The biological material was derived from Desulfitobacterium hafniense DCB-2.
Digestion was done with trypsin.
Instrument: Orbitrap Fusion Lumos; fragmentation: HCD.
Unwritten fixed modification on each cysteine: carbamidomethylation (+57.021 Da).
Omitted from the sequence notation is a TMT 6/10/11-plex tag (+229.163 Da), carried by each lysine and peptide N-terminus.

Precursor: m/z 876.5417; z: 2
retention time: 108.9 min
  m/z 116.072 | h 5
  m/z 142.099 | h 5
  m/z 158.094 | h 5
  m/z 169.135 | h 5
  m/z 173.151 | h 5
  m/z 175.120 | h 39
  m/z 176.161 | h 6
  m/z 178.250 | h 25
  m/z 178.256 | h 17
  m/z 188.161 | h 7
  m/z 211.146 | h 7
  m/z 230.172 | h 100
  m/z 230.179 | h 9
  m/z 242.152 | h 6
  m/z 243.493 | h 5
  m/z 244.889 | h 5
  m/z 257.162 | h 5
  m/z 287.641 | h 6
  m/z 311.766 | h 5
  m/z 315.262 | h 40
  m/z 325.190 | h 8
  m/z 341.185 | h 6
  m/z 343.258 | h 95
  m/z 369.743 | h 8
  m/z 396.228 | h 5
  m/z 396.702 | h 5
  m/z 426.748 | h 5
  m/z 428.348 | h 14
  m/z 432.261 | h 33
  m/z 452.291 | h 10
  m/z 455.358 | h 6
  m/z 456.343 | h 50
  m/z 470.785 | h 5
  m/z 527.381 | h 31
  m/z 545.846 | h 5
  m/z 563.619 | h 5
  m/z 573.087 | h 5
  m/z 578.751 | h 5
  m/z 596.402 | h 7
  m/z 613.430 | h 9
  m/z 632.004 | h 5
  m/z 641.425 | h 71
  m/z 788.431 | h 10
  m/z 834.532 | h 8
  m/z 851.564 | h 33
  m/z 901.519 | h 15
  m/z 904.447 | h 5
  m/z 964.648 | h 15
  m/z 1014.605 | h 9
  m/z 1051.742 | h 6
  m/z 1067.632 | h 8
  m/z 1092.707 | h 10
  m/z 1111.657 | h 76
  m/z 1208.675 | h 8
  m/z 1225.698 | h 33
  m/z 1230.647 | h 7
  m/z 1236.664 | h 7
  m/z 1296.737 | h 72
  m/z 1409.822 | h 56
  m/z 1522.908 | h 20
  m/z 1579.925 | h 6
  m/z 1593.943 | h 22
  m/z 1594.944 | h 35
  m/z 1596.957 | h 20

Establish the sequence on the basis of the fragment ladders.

Precursor at m/z 876.5417 and 2+, hence neutral mass 1751.069 Da.

y series, C-terminal residue first, counted from water plus a proton (19.018):
y1 175.120: +156.102 = R
y(n) 432.261: +257.141 = maybe R + T; order not shown
y(n) 788.431: +356.170 = a gap of unknown composition
y(n) 901.519: +113.088 = L/I
y(n) 1014.605: +113.086 = L/I
y(n) 1111.657: +97.052 = P
y(n) 1225.698: +114.041 = N
y(n) 1296.737: +71.039 = A
y(n) 1409.822: +113.085 = L/I
What is left from the last y ion to MH+: 342.25 = L/I with the terminal +229.16

Reading from the N-terminal end, the b series starts at a proton (1.007):
b1 343.258: +342.251 = L/I with the terminal +229.16
b2 456.343: +113.085 = L/I
b3 527.381: +71.038 = A
b4 641.425: +114.044 = N
b6 851.564: +210.139 = maybe L/I + P; order not shown
b7 964.648: +113.084 = L/I
b8 1092.707: +128.059 = Q

Across the two ladders, b 1092.707 to the complement of y 432.261: 228.12 = maybe D + L/I, or E + V; order not shown

Together the steps give LLANPLLQ<gap 228.12><gap 257.141>R, with each open stretch written as its mass. Read L as L or I.

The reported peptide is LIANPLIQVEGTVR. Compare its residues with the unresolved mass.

VE weighs 228.111, for the gap of 228.12.
GTV weighs 257.138, for the gap of 257.141.
Total: 1751.051 Da calculated, 1751.069 Da from the precursor.

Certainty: confident, 99%
Identified fragments: 158.094 [y1-NH3] | 175.120 [y1] | 211.146 [int(PL)] | 230.172 [whole tag] | 242.152 [int(IQ)] | 257.162 [y2-NH3] | 315.262 [a1] | 325.190 [int(NPL)] | 343.258 [b1] | 396.228 [int(IANP)] | 428.348 [a2] | 432.261 [y4] | 452.291 [int(PLIQ)] | 456.343 [b2] | 527.381 [b3] | 613.430 [a4] | 641.425 [b4] | 788.431 [y7] | 834.532 [b6-NH3] | 851.564 [b6] | 901.519 [y8] | 964.648 [b7] | 1014.605 [y9] | 1092.707 [b8] | 1111.657 [y10] | 1208.675 [y11-NH3] | 1225.698 [y11] | 1296.737 [y12] | 1409.822 [y13]